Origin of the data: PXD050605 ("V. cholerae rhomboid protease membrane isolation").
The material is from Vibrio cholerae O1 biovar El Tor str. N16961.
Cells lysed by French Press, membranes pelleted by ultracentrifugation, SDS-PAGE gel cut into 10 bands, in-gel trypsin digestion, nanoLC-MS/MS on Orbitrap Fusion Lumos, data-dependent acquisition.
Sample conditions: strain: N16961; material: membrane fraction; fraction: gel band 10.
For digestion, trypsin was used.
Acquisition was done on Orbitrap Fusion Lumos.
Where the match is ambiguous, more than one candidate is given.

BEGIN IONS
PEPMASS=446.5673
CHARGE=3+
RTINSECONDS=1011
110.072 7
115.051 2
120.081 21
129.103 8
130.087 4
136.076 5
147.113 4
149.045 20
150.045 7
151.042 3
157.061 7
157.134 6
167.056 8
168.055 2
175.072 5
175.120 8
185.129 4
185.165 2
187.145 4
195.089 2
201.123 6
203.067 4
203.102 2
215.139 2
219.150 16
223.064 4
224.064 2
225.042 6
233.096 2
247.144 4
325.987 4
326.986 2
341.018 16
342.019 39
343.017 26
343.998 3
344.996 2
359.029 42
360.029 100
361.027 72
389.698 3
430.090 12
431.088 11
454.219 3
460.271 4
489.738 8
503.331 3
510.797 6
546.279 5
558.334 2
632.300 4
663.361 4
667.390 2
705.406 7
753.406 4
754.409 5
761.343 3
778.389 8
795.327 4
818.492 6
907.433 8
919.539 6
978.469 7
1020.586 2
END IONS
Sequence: FVLAEDC[Carbamidomethyl]SIKR (prob. 99%)
Calculated monoisotopic mass: 1336.6809 Da | Error: -0.6 ppm | Organism: Vibrio cholerae | Residues whose order the peaks leave open: F1-V2, S8-K10
What each peak is:
immonium F 120.081
y1 175.120
a2 219.150
b2 247.144
y6++ 389.698
y7++ 454.219
y8++ 489.738
y4 503.331
y9++ 546.279
y5 663.361
y6 778.389
y7 907.433
y8 978.469
Likely also present: SDLTTIARPYAK/3 at m/z 445.91, with y1 147.113, b2 203.067, y6 705.406, y7 818.492, y8 919.539, y9 1020.586